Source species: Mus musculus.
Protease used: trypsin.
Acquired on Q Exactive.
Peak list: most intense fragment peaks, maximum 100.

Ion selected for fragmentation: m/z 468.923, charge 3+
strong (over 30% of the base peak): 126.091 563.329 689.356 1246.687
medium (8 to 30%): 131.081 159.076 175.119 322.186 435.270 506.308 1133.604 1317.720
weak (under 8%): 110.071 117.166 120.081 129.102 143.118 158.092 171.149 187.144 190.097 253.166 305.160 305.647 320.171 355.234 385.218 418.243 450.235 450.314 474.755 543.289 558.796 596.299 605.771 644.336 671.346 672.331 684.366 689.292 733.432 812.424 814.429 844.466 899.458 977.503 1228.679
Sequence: SALRDEK(ac)GALFR
Conf.: 99%
Modifications: acetylation on K7
Elemental formula: C61H101N19O19
Matched intensity: 82%
Cleavages seen: 11 of 11
From protein: Acyl-coenzyme A thioesterase 2, mitochondrial (Acot2, Q9QYR9)
Protein positions: 77-88
Species: Mus musculus
Precursor neutral mass: 1403.747 Da
Order taken from the database: none
Explained peaks:
* 120.081 = immonium F
* 126.091 = immonium K(ac)-NH3
* 131.081 = a2
* 143.118 = immonium K(ac)
* 158.092 = y1-NH3
* 159.076 = b2
* 175.119 = y1
* 305.160 = y2-NH3
* 322.186 = y2
* 385.218 = internal-LRD
* 418.243 = y3-NH3
* 435.270 = y3
* 450.235 = b8^2+
* 506.308 = y4
* 543.289 = b5
* 558.796 = y9-NH3^2+
* 563.329 = y5
* 644.336 = a6
* 672.331 = b6
* 733.432 = y6
* 844.466 = y7-H2O
* 899.458 = b8
* 977.503 = y8
* 1133.604 = y9
* 1228.679 = y10-H2O
* 1246.687 = y10
* 1317.720 = y11